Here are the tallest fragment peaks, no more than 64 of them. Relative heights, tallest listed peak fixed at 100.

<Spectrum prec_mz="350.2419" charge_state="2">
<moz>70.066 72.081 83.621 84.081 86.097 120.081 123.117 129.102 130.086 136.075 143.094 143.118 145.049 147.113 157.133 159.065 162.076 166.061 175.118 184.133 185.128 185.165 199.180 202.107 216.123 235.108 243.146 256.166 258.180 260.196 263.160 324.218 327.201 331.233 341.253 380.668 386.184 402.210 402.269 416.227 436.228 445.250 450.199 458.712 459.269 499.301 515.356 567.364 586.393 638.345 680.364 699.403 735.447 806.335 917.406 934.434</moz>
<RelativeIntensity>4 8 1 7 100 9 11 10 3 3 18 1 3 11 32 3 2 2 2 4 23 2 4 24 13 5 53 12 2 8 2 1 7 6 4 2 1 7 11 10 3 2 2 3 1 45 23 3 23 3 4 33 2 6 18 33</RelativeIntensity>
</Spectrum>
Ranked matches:
  LALAAIK (confidence 0.50)
  LAIAALK (confidence 0.50)
Ion assignments for the leading candidate:
- 84.081: K-NH3 immonium
- 86.097: L/I immonium
- 129.102: y1-H2O
- 130.086: y1-NH3
- 147.113: y1
- 157.133: a2
- 185.128: b2
- 256.166: int ALA
- 258.180: y5++
- 260.196: y2
- 327.201: int ALAA
- 331.233: y3
- 402.269: y4
- 515.356: y5
- 586.393: y6

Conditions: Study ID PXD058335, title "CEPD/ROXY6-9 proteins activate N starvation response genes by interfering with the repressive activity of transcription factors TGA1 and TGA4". Species: Arabidopsis thaliana. Peptides were produced with trypsin as the protease. The data come from Q Exactive HF. Where isotope peaks gave a fragment's charge, it was converted to its singly charged m/z.